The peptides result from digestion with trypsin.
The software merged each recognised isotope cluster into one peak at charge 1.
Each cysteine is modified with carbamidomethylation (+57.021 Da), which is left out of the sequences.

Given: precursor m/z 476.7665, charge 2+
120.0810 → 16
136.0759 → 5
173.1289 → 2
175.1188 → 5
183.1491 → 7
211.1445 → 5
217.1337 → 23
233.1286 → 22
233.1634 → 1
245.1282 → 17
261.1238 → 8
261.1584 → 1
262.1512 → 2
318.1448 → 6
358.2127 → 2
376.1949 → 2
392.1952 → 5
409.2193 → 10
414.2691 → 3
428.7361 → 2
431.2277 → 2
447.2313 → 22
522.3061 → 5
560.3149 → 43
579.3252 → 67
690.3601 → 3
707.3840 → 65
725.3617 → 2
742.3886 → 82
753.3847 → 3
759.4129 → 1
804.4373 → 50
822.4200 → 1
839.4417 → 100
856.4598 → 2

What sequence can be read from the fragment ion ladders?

With m/z 476.7665 and charge 2+, the precursor has a neutral mass of 951.518 Da.

y ions, from the C-terminus, starting at water plus a proton (19.018):
y1 175.1188: +156.1010 = R
y2 262.1512: +87.0324 = S
y3 409.2193: +147.0681 = F
y4 522.3061: +113.0868 = L/I
y5 579.3252: +57.0191 = G
y6 742.3886: +163.0634 = Y
y7 839.4417: +97.0531 = P
From the end of the y ladder to the whole peptide (MH+): 113.08 = L/I

In the b series, reading runs from the N-terminus and begins at a proton (1.007):
b2 211.1445: +210.1372 = a gap (could be L/I + P, in either order)
b4 431.2277: +220.0832 = a gap (could be G + Y, in either order)

Spectrum assigned to IPYGIFSR (calc. 951.518 Da). The ladders do not distinguish L from I.

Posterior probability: 0.99
Explained peaks: {"120.08": "immonium F", "136.08": "immonium Y", "175.12": "y(1)", "183.15": "a(2)", "211.14": "b(2)", "233.13": "internal PY-CO", "233.16": "internal IF-CO", "261.12": "internal PY", "261.16": "internal IF", "262.15": "y(2)", "318.14": "internal PYG", "392.20": "y(3)-NH3", "409.22": "y(3)", "431.23": "b(4)", "522.31": "y(4)", "579.33": "y(5)", "725.36": "y(6)-NH3", "742.39": "y(6)", "822.42": "y(7)-NH3", "839.44": "y(7)"}